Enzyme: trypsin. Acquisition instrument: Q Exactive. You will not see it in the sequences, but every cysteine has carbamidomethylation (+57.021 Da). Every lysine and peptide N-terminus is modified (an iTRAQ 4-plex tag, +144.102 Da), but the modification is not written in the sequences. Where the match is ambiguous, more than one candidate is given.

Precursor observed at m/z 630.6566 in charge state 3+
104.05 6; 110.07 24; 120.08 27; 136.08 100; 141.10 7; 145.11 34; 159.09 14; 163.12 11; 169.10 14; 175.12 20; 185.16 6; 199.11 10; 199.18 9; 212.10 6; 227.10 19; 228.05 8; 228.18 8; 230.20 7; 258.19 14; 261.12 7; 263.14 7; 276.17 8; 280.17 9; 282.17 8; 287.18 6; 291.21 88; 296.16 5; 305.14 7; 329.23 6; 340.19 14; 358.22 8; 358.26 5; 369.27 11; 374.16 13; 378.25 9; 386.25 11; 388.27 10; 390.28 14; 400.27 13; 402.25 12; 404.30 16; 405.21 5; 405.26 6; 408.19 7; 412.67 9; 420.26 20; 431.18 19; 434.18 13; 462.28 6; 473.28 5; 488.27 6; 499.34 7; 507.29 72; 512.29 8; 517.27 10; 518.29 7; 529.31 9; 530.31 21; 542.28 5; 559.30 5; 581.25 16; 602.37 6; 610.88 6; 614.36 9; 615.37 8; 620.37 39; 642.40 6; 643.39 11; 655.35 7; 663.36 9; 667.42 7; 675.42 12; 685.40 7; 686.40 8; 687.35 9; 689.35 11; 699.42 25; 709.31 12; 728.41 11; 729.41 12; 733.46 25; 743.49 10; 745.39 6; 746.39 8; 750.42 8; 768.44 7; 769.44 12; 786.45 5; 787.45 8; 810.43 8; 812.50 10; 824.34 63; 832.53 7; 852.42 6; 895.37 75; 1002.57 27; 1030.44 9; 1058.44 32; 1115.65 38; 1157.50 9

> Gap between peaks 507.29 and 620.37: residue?
Gap of 113.08 observed, consistent with residue mass 113.08 for leucine or isoleucine (L/I).

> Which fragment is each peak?
291.21 y1; 420.26 y2; 507.29 y3; 620.37 y4; 733.46 y5; 832.53 y6; 655.35 y10^2; 305.14 b1; 434.18 b2; 581.25 b3; 709.31 b4; 824.34 b5; 895.37 b6; 1058.44 b7; 1157.50 b8; 402.25 y2-18; 1030.44 a7; 263.14 internal YV; 120.08 F immonium; 136.08 Y immonium; 145.11 intact tag

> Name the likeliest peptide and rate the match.
CEFQDAYVLLSEK
Posterior probability: 99%

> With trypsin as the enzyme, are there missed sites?
Missed cleavages: none.

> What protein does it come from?
60 kDa heat shock protein, mitochondrial (Hspd1, P63038), residues 237 to 249.